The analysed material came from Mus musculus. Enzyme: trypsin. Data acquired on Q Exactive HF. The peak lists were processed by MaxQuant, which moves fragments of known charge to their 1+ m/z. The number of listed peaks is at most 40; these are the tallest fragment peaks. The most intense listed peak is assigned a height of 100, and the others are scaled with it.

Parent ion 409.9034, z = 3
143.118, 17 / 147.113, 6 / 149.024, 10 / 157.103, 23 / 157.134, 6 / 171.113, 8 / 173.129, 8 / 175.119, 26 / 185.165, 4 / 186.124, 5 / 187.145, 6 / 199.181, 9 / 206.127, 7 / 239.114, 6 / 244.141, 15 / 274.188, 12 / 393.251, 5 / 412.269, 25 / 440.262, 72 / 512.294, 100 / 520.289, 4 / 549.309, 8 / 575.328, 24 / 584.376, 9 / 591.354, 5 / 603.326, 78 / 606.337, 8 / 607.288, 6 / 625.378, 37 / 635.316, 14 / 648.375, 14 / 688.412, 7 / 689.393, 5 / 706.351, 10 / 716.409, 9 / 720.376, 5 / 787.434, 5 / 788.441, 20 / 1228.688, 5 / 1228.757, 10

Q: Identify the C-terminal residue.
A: That is arginine (R).

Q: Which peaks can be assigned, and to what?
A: 175.119 (y(1)), 206.127 (y(3)(2+)), 239.114 (int TH), 244.141 (b(2)), 274.188 (y(2)), 412.269 (a(4)), 440.262 (b(4)), 512.294 (y(4)), 575.328 (a(5)), 603.326 (b(5)), 625.378 (y(5)), 688.412 (a(6)), 716.409 (b(6)), 788.441 (y(6))

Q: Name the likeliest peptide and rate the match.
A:
1) RSPVYITHVR: 0.99

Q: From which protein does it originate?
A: Putative gag-pol protein (gag-pol, A0A346I7J8), residues 722 to 731 (not unique: other genes encoding it, 5).

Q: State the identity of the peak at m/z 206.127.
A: The peak at m/z 206.127 is assigned to y(3)(2+), which represents the last 3 residues (HVR), charge 2+.

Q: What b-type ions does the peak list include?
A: b2, b4, b5 and b6.

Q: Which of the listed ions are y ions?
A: y1, y2, y3, y4, y5 and y6.